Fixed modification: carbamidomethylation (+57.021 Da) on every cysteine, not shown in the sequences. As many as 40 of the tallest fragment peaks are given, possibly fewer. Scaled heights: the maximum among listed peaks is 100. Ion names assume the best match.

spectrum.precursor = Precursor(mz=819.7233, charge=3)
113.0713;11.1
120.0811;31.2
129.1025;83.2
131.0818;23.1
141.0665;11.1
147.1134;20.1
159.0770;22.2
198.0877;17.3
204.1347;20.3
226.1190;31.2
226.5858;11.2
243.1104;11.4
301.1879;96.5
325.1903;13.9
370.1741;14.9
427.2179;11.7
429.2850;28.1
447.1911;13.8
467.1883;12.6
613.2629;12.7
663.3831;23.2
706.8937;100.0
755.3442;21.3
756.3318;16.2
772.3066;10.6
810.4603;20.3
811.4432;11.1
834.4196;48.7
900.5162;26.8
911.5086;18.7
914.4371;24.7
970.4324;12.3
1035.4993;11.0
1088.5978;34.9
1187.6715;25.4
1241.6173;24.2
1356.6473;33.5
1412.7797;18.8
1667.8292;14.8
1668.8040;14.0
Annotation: 301.19 is y3, 129.10 is y1-H2O, 834.42 is y16 2+, 1356.65 is y13, 120.08 is imm F, 429.29 is y4, 914.44 is y17 2+, 1241.62 is y12, 663.38 is y6, 131.08 is a2, 159.08 is b2, 204.13 is y2, 810.46 is y7, 147.11 is y1, 911.51 is y8, 198.09 is b3-H2O, 370.17 is b5-H2O, 1667.83 is y16, 613.26 is b7-NH3, 427.22 is int. PTID, 243.11 is int. NQ, 141.07 is b2-H2O, 1035.50 is y19 2+, 772.31 is b8-H2O
Ranking:
1. GTGTANQCPTIDGGSETFSFKPGK - 99%
Monoisotopic mass: 2456.1278 Da; Mass error: +8.2 ppm; Explained intensity: 63%; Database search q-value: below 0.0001; Species: Arabidopsis thaliana

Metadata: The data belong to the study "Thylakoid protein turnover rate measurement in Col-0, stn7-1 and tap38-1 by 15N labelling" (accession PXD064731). This sample is of Arabidopsis thaliana origin. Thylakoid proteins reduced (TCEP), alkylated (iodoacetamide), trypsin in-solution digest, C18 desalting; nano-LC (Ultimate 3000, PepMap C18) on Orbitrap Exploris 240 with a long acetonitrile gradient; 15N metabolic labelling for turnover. Sample details: strain: Col-0; genotype: wild type; treatment: 15N metabolic labelling. Digestion: trypsin. Instrument: Orbitrap Exploris 240 (fragmentation by HCD).